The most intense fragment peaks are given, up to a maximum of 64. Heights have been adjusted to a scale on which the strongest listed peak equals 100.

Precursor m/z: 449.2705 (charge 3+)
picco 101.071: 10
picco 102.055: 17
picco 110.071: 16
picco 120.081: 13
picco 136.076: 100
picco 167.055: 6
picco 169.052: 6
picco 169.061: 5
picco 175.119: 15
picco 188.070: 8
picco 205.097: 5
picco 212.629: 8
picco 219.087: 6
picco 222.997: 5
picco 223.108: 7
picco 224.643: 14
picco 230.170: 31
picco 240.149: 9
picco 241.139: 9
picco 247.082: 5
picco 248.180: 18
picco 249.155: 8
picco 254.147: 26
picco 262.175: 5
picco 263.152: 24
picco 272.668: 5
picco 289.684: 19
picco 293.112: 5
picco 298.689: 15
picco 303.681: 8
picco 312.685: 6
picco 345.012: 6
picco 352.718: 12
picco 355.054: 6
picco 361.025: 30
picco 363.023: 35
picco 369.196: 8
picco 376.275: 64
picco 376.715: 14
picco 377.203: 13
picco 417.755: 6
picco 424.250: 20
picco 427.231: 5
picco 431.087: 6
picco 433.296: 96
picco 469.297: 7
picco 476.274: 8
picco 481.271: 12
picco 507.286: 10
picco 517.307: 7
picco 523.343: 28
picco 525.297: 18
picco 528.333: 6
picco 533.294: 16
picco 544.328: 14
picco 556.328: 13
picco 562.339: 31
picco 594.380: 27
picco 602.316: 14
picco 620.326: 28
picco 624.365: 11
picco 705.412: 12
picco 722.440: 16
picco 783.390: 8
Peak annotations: y1 = 376.28 | y2 = 523.34 | y2^2 = 262.18 | y3 = 594.38 | y4 = 722.44 | b2 = 424.25 | b2^2 = 212.63 | b3 = 525.30 | b3^2 = 263.15 | b4 = 624.37 | b4^2 = 312.69 | b5^2 = 376.72 | y4-NH3 = 705.41 | b3-H2O = 507.29 | b3-H2O^2 = 254.15 | b4-H2O^2 = 303.68 | imm Q = 101.07 | imm H = 110.07 | imm F = 120.08 | tag ion = 230.17
Proposed peptide: [TMT6plex]-GHTVQAFK[TMT6plex]
Match probability: 99%
Error: -1.7 ppm | From protein: Cobyrinate a,c-diamide synthase (cbiA, A0ABX6NFC0) | Position in protein: 41-48 | Observed mass: 1344.790 Da | Order taken from the database: G1-H2

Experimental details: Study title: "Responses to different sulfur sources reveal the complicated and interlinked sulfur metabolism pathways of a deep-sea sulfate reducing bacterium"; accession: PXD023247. The specimen is from Oceanidesulfovibrio marinus. Conditions of this sample: run type: fraction series; strain: CS1; material: cells. Enzyme: trypsin. Run on Q Exactive Plus, fragmented with HCD.